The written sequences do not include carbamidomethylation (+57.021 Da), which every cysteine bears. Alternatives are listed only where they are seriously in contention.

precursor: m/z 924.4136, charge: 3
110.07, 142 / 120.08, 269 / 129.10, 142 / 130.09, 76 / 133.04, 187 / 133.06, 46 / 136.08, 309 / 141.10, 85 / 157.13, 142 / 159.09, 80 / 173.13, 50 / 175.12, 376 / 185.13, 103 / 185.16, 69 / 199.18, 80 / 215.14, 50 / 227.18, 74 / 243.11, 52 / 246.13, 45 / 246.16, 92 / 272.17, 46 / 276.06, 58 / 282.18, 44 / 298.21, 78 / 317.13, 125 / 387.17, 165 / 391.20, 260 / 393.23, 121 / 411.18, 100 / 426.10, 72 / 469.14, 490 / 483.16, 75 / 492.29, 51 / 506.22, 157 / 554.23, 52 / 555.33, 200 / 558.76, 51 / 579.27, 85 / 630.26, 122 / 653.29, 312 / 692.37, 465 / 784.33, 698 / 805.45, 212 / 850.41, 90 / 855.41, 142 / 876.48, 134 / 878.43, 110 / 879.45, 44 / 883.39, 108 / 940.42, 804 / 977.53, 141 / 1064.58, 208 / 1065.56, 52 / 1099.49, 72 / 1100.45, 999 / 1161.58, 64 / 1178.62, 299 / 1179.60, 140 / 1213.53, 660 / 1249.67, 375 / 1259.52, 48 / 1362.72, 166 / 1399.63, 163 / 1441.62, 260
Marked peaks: 110.07 immonium H | 120.08 immonium F | 133.04 immonium C(cam) | 136.08 immonium Y | 157.13 int(AL-CO) | 175.12 y1 | 185.13 int(AL) | 246.13 a2 | 276.06 int(DC) | 282.18 int(PAL) | 317.13 int(CGV) | 391.20 y3 | 411.18 b3 | 506.22 y4 | 579.27 b5 | 630.26 b10²⁺ | 653.29 y5 | 692.37 b6 | 784.33 y6 | 855.41 b7 | 883.39 y7 | 940.42 y8 | 1099.49 b9 | 1100.45 y9 | 1213.53 y10 | 1259.52 b10 | 1399.63 y12 | 1441.62 b12-H2O
Top hit: LCHPALYEDCLSVLCGVMFDSER [0.99]
Formula: C118H183N31O38S4
Theoretical neutral mass: 2770.2223 Da
Explained intensity: 63%
Backbone bonds with an ion: 16 of 22
Protein: Guanine nucleotide-binding beta subunit-like protein (Tb11.02.2510, Q385S8)
Protein positions: 66-88
Protein's organism: Trypanosoma brucei
Order not shown by the fragments: L1-H3, P4-A5, E8-D9, S12-V13, S21-E22

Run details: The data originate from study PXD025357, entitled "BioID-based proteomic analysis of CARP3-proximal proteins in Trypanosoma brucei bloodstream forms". The biological material was derived from Trypanosoma brucei. Recorded for this sample: material: cells; time: bloodstream form. Proteins were cut into peptides with trypsin. MS instrument: Q Exactive. These are deconvoluted peaks, so an ion of higher charge, the precursor included, can appear at its 1+ m/z.